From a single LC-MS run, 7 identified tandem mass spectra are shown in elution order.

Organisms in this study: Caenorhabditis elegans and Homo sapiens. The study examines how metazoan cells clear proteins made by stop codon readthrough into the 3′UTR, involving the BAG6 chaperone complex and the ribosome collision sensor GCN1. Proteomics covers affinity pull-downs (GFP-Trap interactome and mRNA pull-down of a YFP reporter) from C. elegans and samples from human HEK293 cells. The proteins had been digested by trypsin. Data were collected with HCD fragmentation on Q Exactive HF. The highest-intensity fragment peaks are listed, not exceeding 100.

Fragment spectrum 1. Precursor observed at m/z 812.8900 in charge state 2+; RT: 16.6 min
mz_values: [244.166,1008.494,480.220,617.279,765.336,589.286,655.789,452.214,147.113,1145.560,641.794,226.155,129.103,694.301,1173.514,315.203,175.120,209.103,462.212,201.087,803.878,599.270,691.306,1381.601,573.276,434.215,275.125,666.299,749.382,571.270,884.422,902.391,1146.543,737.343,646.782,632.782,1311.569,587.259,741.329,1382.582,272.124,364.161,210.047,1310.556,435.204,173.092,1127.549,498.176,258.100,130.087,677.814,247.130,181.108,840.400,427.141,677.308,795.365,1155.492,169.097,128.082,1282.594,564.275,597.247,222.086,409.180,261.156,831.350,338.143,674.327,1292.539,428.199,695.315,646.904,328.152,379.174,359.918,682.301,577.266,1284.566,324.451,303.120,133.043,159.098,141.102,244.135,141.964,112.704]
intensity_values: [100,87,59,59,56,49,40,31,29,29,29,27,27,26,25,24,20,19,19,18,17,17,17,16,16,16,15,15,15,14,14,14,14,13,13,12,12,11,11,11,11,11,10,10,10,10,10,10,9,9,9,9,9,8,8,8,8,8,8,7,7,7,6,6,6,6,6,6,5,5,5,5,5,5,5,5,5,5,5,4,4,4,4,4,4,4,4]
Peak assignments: 147.113 [y1 +K] | 244.166 [y2 +P] | 315.203 [y3 +A] | 741.329 [y6 +C(cam)EH] | 840.400 [y7 +V] | 1008.494 [y9 +PA] | 1145.560 [y10 +H] | 573.276 [y10²⁺] | 1282.594 [y11 +H] | 201.087 [b2 +EA] | 272.124 [b3 +A] | 480.220 [b5 +AH] | 617.279 [b6 +H] | 1173.514 [b11] | 587.259 [b11²⁺] | 1310.556 [b12 +H] | 655.789 [b12²⁺] | 1381.601 [b13 +A] | 691.306 [b13²⁺] | 129.103 [y1-H2O] | 130.087 [y1-NH3] | 226.155 [y2-H2O] | 564.275 [y5-NH3] | 1127.549 [y10-H2O] | 462.212 [b5-H2O] | 599.270 [b6-H2O] | 1155.492 [b11-H2O] | 646.782 [b12-H2O²⁺] | 682.301 [b13-H2O²⁺] | 173.092 [a2] | 589.286 [a6] | 803.878 [p-H2O²⁺] | 141.102 [internal PA-CO] | 169.097 [internal PA] | 181.108 [internal AH-CO] | 209.103 [internal AH] | 247.130 [internal HH-CO] | 275.125 [internal HH] | 427.141 [internal C(cam)EH] | 428.199 [internal PAVC(cam)] | 498.176 [internal C(cam)EHA] | 694.301 [internal PAVC(cam)EH] | 133.043 [imm C(cam)] | 1311.569 [b12+i]
Best hit: EAAAHHPAVC(cam)EHAPK
Conf.: almost certain
Neutral mass: 1623.765 Da
Residues the ladder does not order: E1-A2, P7-A8, C10-E11

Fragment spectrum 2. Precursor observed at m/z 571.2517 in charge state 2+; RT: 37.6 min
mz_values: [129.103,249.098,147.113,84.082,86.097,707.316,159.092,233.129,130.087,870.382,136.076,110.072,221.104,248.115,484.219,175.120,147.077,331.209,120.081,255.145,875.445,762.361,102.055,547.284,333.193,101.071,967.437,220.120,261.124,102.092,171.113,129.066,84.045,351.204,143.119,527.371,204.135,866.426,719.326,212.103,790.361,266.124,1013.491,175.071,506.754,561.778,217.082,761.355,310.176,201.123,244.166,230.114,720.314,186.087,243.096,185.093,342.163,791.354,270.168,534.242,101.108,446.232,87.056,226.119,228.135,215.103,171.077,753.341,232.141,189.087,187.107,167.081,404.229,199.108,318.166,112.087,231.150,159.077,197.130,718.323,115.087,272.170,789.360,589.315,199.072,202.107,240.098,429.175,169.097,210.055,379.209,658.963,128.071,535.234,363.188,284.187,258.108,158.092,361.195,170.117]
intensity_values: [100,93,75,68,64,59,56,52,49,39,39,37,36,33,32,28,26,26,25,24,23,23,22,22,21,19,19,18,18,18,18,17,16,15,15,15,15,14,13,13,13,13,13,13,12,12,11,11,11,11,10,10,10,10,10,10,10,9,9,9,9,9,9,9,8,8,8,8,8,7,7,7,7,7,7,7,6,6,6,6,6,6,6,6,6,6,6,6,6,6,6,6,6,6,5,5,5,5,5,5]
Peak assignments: 175.120 [y1 +R] | 232.141 [y2 +G] | 331.209 [y3 +V] | 446.232 [y4 +D] | 547.284 [y5 +T] | 707.316 [y6 +C(cam)] | 870.382 [y7 +Y] | 967.437 [y8 +P] | 484.219 [y8²⁺] | 175.071 [b2 +SS] | 158.092 [y1-NH3] | 147.077 [a2] | 112.087 [imm R-NH3] | 136.076 [imm Y]
Best hit: SSPYC(cam)TDVGR
Conf.: almost certain
Neutral mass: 1140.489 Da
Residues the ladder does not order: none

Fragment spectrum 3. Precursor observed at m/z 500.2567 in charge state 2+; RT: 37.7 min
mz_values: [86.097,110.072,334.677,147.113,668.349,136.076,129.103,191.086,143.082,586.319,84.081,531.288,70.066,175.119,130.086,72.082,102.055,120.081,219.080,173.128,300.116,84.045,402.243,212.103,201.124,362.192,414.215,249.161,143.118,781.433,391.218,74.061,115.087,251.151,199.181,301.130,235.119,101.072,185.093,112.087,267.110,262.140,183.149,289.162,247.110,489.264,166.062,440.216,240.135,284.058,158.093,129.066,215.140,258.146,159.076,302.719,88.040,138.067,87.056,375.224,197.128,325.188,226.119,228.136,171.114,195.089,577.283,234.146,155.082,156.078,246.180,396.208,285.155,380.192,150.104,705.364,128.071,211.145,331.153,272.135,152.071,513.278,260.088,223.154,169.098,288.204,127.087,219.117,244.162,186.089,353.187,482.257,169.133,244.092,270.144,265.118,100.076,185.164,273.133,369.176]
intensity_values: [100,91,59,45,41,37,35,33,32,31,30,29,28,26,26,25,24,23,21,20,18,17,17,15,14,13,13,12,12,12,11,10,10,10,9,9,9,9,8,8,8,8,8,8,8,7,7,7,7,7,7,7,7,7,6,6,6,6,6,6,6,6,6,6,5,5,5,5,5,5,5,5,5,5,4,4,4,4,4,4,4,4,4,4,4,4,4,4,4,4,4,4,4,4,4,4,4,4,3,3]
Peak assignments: 175.119 [y1 +R] | 289.162 [y2 +N] | 402.243 [y3 +L] | 531.288 [y4 +E] | 668.349 [y5 +H] | 334.677 [y5²⁺] | 781.433 [y6 +I] | 391.218 [y6²⁺] | 219.080 [b2 +SM] | 235.119 [b4²⁺ +IH] | 158.093 [y1-NH3] | 272.135 [y2-NH3] | 513.278 [y4-H2O] | 191.086 [a2] | 380.192 [internal IHE] | 84.045 [imm E-H2O] | 86.097 [imm L/I] | 87.056 [imm N] | 102.055 [imm E] | 110.072 [imm H] | 112.087 [imm R-NH3]
Best hit: SMIHELNR
Conf.: almost certain
Neutral mass: 998.499 Da
Residues the ladder does not order: S1-M2

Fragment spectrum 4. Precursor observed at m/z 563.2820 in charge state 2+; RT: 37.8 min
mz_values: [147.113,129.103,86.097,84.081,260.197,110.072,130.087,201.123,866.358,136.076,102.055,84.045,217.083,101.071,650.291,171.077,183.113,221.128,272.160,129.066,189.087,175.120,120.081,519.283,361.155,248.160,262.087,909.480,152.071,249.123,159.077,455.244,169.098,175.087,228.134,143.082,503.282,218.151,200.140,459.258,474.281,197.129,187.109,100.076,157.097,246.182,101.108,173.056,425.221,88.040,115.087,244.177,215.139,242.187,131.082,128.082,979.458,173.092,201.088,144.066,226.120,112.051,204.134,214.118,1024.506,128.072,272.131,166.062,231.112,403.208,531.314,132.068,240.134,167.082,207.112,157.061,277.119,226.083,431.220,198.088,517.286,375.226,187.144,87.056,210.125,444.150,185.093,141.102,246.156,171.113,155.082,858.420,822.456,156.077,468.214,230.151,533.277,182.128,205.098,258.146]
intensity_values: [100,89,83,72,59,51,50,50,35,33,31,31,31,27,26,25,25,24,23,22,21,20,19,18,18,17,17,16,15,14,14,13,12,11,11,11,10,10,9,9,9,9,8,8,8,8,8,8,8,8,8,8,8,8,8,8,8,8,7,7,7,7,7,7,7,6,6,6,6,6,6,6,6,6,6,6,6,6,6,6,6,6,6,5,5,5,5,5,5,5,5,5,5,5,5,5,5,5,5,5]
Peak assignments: 147.113 [y1 +K] | 260.197 [y2 +L] | 375.226 [y3 +D] | 822.456 [y7] | 909.480 [y8 +S] | 455.244 [y8²⁺] | 1024.506 [y9 +D] | 217.083 [b2 +TD] | 866.358 [b8] | 979.458 [b9 +L] | 129.103 [y1-H2O] | 130.087 [y1-NH3] | 242.187 [y2-H2O] | 403.208 [y7-NH3²⁺] | 189.087 [a2] | 84.081 [imm K-NH3] | 86.097 [imm L/I] | 88.040 [imm D] | 101.108 [imm K] | 120.081 [imm F]
Best hit: TDSSGRFDLK
Conf.: almost certain
Neutral mass: 1124.549 Da
Residues the ladder does not order: S4-F7

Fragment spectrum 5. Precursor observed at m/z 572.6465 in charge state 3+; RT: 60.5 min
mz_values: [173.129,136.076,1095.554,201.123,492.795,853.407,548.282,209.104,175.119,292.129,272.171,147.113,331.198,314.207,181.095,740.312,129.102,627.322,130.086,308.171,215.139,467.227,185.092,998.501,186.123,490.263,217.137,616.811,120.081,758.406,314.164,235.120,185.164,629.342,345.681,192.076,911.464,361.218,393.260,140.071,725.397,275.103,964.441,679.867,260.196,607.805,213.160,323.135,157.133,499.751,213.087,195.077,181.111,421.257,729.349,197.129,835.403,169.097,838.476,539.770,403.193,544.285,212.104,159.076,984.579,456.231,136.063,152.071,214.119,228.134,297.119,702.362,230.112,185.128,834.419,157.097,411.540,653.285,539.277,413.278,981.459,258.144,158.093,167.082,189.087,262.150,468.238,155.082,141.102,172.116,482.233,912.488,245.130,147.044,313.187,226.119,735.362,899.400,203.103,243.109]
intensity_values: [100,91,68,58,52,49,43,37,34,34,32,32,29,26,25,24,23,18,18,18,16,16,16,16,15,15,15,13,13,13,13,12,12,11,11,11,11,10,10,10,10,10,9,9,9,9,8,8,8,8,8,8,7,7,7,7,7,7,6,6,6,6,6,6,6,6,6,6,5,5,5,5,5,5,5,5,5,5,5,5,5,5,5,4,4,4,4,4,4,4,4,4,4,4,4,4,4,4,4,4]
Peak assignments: 175.119 [y1 +R] | 262.150 [y2 +S] | 361.218 [y3 +V] | 181.111 [y3²⁺] | 490.263 [y4 +E] | 627.322 [y5 +H] | 314.164 [y5²⁺] | 911.464 [y8 +GNI] | 456.231 [y8²⁺] | 998.501 [y9 +S] | 499.751 [y9²⁺] | 1095.554 [y10 +P] | 548.282 [y10²⁺] | 616.811 [y11²⁺ +H] | 758.406 [y14²⁺ +LVA] | 201.123 [b2 +SI] | 314.207 [b3 +L] | 413.278 [b4 +V] | 158.093 [y1-NH3] | 981.459 [y9-NH3] | 539.277 [y10-H2O²⁺] | 539.770 [y10-NH3²⁺] | 607.805 [y11-H2O²⁺] | 173.129 [a2] | 308.171 [internal VAH] | 421.257 [internal LVAH]
Best hit: SILVAHPSGNIHEVSR
Conf.: almost certain
Neutral mass: 1714.918 Da
Residues the ladder does not order: S1-I2, G9-I11

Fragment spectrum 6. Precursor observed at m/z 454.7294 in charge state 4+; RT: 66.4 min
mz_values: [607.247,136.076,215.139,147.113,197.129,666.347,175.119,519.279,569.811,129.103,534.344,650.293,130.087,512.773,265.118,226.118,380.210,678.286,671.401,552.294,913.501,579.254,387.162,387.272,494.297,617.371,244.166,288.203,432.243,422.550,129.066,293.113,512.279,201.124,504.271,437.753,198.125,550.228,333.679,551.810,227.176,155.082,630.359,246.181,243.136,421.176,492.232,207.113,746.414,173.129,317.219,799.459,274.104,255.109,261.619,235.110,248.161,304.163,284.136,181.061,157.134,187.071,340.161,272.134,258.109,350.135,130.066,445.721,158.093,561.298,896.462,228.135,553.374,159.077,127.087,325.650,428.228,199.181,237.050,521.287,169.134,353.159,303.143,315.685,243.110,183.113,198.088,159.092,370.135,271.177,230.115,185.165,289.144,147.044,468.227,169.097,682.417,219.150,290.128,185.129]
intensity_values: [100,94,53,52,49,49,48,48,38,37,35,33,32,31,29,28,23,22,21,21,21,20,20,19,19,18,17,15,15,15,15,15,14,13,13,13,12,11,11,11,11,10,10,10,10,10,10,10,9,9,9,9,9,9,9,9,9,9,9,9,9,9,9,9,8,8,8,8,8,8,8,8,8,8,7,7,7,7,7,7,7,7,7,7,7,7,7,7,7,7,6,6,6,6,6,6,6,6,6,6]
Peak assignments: 175.119 [y1 +R] | 288.203 [y2 +L] | 387.272 [y3 +V] | 534.344 [y4 +F] | 671.401 [y5 +H] | 799.459 [y6 +Q] | 913.501 [y7 +N] | 521.287 [y8²⁺ +Q] | 569.811 [y9²⁺ +P] | 380.210 [y9³⁺] | 272.134 [b2 +DR] | 387.162 [b3 +D] | 550.228 [b4 +Y] | 607.247 [b5 +G] | 678.286 [b6 +A] | 158.093 [y1-NH3] | 271.177 [y2-NH3] | 512.773 [y8-NH3²⁺] | 561.298 [y9-NH3²⁺] | 255.109 [b2-NH3] | 370.135 [b3-NH3] | 579.254 [a5] | 650.293 [a6] | 226.118 [internal GAP] | 340.161 [internal PQN] | 136.076 [imm Y]
Best hit: DRDYGAPQNQHFVLR
Conf.: almost certain
Neutral mass: 1814.888 Da
Residues the ladder does not order: D1-R2

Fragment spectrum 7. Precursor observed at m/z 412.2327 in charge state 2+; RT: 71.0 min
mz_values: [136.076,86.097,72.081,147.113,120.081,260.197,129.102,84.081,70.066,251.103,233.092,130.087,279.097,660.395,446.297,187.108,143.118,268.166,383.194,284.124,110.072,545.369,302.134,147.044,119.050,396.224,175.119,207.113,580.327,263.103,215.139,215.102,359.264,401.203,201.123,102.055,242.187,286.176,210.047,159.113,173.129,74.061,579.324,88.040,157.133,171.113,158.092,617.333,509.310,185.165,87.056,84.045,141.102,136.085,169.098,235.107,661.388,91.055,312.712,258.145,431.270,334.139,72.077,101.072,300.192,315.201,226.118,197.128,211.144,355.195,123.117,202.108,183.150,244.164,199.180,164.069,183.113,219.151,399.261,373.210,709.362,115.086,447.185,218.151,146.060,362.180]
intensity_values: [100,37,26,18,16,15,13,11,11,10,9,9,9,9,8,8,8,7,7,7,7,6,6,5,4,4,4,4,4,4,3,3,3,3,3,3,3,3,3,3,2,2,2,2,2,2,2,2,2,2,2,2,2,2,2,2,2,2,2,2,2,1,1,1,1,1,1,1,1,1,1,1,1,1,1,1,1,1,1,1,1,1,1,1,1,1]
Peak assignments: 147.113 [y1 +K] | 260.197 [y2 +L] | 359.264 [y3 +V] | 446.297 [y4 +S] | 545.369 [y5 +V] | 660.395 [y6 +D] | 279.097 [b2 +YD] | 129.102 [y1-H2O] | 130.087 [y1-NH3] | 242.187 [y2-H2O] | 215.139 [y4-NH3²⁺] | 447.185 [b4-H2O] | 251.103 [a2] | 159.113 [internal VS-CO] | 169.098 [internal VS-H2O] | 187.108 [internal VS] | 215.102 [internal DV] | 268.166 [internal VSV-H2O] | 284.124 [internal DVS-H2O] | 286.176 [internal VSV] | 300.192 [internal SVL] | 302.134 [internal DVS] | 399.261 [internal VSVL] | 401.203 [internal DVSV] | 72.081 [imm V] | 84.081 [imm K-NH3] | 86.097 [imm L/I] | 88.040 [imm D] | 136.076 [imm Y]
Best hit: YDVSVLK
Conf.: almost certain
Neutral mass: 822.451 Da
Residues the ladder does not order: none